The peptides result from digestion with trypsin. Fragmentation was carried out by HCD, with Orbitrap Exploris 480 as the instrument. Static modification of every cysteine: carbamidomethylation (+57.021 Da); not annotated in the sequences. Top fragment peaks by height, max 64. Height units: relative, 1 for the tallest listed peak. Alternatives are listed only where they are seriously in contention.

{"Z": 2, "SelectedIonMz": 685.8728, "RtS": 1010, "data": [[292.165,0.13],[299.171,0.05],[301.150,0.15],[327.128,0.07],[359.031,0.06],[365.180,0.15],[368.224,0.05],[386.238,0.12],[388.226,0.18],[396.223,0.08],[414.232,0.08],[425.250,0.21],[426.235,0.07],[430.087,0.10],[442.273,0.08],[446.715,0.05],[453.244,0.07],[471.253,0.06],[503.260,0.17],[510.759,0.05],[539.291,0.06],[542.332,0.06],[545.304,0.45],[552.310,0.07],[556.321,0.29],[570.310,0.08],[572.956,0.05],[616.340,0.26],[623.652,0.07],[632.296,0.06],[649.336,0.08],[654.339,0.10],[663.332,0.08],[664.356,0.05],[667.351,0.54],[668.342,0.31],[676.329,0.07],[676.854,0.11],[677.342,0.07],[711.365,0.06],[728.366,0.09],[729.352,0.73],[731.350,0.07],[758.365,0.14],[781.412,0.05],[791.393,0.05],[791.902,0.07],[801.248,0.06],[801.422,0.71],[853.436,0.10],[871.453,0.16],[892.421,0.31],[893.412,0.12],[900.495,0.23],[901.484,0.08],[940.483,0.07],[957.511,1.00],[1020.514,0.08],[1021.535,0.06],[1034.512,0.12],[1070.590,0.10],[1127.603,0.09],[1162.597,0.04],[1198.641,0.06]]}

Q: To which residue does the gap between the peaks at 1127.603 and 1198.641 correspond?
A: A gap of 71.038 fits alanine (A), residue mass 71.037.

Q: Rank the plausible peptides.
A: ATAGLGVNAAPTATR, near certain

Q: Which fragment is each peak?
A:
299.171,internal AGLG
301.150,b4
386.238,a5
396.223,b5-H2O
414.232,b5
453.244,b6-H2O
471.253,b6
545.304,y5
552.310,b7-H2O
616.340,y6
667.351,b8-NH3
801.422,y8
900.495,y9
940.483,y10-NH3
957.511,y10
1070.590,y11
1127.603,y12
1198.641,y13
Likely interfering peptide: ADSAKGDIIYKYPENNVR, 3+, precursor 685.02. Ions: y6 728.366, b8 758.365, b9 871.453, b10 1034.512